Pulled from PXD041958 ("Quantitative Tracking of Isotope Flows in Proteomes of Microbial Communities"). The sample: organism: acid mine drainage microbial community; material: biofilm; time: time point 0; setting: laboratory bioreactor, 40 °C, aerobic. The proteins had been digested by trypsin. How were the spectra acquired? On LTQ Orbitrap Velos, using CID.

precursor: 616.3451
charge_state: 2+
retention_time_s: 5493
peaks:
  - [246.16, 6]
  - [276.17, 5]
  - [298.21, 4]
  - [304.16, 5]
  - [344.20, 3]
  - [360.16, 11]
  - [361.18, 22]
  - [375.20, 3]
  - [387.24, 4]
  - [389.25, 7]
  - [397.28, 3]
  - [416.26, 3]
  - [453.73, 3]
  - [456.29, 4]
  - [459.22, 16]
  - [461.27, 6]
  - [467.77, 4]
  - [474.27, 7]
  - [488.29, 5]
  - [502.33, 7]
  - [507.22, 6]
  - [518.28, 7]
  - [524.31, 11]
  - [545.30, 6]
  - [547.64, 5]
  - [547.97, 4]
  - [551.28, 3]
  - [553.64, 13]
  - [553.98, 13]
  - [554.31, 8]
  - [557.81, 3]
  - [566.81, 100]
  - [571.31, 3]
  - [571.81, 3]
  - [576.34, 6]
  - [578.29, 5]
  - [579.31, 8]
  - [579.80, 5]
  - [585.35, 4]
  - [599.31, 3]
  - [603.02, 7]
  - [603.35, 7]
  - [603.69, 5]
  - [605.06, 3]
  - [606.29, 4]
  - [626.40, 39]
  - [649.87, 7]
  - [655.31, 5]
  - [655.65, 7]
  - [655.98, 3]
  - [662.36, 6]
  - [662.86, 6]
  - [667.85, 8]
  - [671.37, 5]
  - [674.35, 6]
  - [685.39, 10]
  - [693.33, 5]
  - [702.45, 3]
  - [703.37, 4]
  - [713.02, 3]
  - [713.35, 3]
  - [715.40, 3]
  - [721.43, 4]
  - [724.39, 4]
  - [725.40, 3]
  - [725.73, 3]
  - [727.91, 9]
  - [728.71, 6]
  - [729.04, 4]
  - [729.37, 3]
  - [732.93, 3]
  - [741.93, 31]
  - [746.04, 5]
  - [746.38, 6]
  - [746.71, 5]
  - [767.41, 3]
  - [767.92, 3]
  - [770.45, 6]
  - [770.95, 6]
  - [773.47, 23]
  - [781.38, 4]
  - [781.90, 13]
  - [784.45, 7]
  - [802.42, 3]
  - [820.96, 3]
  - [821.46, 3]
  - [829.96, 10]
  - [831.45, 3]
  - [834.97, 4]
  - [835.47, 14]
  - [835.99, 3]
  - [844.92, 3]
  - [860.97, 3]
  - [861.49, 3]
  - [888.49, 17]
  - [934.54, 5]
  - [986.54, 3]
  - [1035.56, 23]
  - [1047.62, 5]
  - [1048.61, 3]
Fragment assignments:
- y2 +AR, 246.16
- y4 +GL, 416.26
- y6 +PL, 626.40
- y7 +F, 773.47
- y7^2+, 387.24
- y8 +D, 888.49
- y9 +F, 1035.56
- y9^2+, 518.28
- y10^2+ +P, 566.81
- b3 +VPF, 344.20
- b4 +D, 459.22
- b5 +F, 606.29
- b9, 986.54
- a5, 578.29
- PFD internal, 360.16
- PFDF internal, 507.22
Peptide: VPFDFPLGLAR (confidence 0.99)
PTMs: none | Theoretical neutral mass: 1230.6761 Da | Explained intensity: 36% | Bond coverage: 7 of 10 | Observed mass: 1230.676 Da